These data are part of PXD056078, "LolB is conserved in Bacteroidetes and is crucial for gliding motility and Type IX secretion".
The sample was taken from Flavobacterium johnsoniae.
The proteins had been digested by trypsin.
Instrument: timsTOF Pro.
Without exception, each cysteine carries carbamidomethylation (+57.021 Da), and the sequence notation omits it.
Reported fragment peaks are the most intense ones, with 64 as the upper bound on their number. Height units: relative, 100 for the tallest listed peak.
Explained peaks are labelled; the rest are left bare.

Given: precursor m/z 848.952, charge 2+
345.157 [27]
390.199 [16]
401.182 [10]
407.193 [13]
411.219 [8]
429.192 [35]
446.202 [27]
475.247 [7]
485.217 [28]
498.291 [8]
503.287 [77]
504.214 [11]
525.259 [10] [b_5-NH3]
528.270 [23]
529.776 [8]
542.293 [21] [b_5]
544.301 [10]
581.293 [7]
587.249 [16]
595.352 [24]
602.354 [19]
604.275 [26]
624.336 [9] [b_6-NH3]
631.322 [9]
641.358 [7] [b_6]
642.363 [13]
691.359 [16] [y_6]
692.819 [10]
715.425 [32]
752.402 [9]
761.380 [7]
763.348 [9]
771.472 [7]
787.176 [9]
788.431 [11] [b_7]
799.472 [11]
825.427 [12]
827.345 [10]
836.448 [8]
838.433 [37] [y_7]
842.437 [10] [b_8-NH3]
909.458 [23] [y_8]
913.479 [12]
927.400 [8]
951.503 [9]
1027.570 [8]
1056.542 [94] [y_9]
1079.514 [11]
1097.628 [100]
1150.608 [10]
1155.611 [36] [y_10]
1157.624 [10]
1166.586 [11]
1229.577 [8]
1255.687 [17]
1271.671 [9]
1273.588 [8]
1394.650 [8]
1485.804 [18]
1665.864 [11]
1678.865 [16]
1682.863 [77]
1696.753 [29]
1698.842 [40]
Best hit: INSNLVFAFNETTVK (0.90)
PTMs: none; Chemical formula: C77H121N19O24; Theoretical neutral mass: 1695.8832 Da; Share of listed intensity explained: 22%; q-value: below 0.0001; Observed mass: 1695.889 Da; Residues the ladder does not order: I1-L5, N10-K15